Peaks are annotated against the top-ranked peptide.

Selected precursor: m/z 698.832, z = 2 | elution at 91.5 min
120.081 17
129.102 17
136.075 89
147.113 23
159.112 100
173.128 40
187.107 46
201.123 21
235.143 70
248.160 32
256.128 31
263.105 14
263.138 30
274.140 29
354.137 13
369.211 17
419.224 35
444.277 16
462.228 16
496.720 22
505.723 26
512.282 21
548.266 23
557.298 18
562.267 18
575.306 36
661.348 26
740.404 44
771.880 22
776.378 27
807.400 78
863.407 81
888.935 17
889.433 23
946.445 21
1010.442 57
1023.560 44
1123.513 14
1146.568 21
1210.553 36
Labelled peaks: 147.113 y1+ +K, 248.160 y2+ +T, 419.224 y4+ +GN, 548.266 y5+ +E, 661.348 y6+ +L, 776.378 y7+ +D, 863.407 y8+ +S, 1010.442 y9+ +M[Oxidation], 505.723 y9++, 1123.513 y10+ +L, 562.267 y10++, 1210.553 y11+ +S, 187.107 b2+ +SV, 274.140 b3+ +S, 129.102 y1-H2O+, 946.445 y9-CH4SO+, 496.720 y9-H2O++, 256.128 b3-H2O+, 369.211 b4-H2O+, 159.112 a2+, 173.128 int(SL-CO), 201.123 int(SL)
Plausible peptides:
* SVSLM[Oxidation]SDLEGNTK: 0.99
PTMs: oxidation on M5; Formula: C56H97N15O24S; Monoisotopic mass: 1395.6552 Da; Matched intensity: 56%; Backbone bonds with an ion: 10 of 12; Protein match: Cell surface A33 antigen (GPA33, Q99795); Measured neutral mass: 1395.649 Da; Order not fixed by the main ion series: S1-V2, G10-N11

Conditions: The sample was sourced from Homo sapiens. Experimental condition: material: colorectal tissue, microdissected cells (FFPE); clinical group: normal mucosa. Precursor fragmentation: HCD.